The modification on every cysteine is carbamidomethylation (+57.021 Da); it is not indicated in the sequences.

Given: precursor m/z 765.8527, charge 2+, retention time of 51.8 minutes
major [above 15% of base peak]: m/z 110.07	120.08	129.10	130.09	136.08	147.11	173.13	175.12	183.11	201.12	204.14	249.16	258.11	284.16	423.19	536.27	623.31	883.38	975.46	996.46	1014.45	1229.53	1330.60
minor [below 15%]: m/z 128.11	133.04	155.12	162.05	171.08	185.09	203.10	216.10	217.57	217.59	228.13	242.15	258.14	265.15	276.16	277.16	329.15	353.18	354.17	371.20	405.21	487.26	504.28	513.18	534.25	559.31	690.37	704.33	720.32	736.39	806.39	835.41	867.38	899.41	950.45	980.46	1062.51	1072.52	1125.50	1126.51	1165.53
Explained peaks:
  147.11 y1
  276.16 y2
  423.19 y3
  536.27 y4
  623.31 y5
  736.39 y6
  899.41 y7
  1014.45 y8
  1229.53 y10
  1330.60 y11
  201.12 b2
  129.10 y1-H2O
  130.09 y1-NH3
  258.14 y2-H2O
  559.31 y5-CH4SO
  950.45 y8-CH4SO
  1125.50 y9-NH3
  183.11 b2-H2O
  284.16 b3-H2O
  371.20 b4-H2O
  173.13 a2
What it could be:
* VTTSQDM[+31.9898]LSIM[+15.9949]EK: 90%
Elemental formula: C61H107N15O26S2
Error: -2.9 ppm
Share of listed intensity explained: 41%
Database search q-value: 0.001
Taxon: Homo sapiens
Measured neutral mass: 1529.691 Da
Order not shown by the fragments: V1-T2, S4-Q5

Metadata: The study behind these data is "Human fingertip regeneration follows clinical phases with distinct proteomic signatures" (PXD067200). Taxonomy: Homo sapiens. Conditions of this sample: material: wound fluid; clinical group: fingertip amputation wound; treatment: silicone finger cap. The enzyme used for digestion was trypsin. The experiment used Q Exactive HF as its mass spectrometer.